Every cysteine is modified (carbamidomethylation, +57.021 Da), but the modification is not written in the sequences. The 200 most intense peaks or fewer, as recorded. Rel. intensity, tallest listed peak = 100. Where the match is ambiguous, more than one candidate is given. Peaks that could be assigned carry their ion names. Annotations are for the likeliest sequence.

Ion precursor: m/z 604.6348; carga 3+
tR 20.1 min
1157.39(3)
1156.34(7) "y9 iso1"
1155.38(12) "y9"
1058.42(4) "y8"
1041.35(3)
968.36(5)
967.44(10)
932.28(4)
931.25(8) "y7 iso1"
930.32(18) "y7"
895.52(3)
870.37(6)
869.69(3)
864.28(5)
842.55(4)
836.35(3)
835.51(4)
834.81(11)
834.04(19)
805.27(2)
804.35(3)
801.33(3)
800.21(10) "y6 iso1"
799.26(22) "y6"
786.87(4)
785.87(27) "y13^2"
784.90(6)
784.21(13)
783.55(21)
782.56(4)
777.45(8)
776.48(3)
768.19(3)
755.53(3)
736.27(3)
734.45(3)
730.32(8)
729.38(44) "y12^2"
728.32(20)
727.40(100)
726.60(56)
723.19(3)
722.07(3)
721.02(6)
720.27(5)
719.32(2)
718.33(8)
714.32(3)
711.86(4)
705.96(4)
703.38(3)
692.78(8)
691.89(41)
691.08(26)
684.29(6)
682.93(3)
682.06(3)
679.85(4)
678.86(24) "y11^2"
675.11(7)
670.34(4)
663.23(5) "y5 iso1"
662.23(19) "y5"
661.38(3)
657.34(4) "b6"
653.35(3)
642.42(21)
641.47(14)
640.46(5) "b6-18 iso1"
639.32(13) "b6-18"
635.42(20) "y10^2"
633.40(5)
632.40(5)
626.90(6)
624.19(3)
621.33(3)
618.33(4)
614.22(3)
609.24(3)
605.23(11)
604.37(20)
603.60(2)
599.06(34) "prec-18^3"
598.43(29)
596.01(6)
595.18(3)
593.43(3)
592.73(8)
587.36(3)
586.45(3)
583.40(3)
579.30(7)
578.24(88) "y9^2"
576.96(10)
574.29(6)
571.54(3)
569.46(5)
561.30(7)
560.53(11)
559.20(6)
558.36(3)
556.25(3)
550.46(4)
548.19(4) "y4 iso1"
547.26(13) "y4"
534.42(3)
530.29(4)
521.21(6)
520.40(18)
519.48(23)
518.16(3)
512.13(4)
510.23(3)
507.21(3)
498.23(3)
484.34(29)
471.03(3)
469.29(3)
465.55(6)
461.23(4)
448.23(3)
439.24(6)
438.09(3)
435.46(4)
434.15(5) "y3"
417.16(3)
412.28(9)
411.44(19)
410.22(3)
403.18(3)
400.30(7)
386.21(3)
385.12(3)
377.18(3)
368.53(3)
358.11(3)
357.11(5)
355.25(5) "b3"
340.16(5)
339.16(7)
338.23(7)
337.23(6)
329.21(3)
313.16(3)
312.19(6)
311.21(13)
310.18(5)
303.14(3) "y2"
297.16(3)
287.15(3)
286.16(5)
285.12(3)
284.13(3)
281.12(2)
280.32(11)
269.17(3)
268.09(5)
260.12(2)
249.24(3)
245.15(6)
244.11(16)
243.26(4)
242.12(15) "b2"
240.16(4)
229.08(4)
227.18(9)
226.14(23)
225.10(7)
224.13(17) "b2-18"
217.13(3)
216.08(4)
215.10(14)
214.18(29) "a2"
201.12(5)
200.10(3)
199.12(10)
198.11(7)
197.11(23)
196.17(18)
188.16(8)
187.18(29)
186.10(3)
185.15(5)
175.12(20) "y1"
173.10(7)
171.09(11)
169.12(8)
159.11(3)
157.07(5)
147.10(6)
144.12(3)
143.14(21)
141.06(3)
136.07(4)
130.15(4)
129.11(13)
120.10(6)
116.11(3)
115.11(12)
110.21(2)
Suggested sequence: QLITSNPQMHDLMQR [almost certain]
Theoretical neutral mass: 1810.8818 Da | Protein match: Ubiquilin-like protein (Ubqn, Q9VWD9) | Location: 160-174 | Organism: Drosophila melanogaster

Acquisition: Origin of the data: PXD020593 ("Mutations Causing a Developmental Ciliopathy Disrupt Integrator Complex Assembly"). Species listed for the study: Drosophila melanogaster and Homo sapiens. Experimental condition: strain: S2. The proteins were cleaved with trypsin. Mass spectrometer: Orbitrap Fusion. Expect fragment mass errors of up to 0.5 m/z.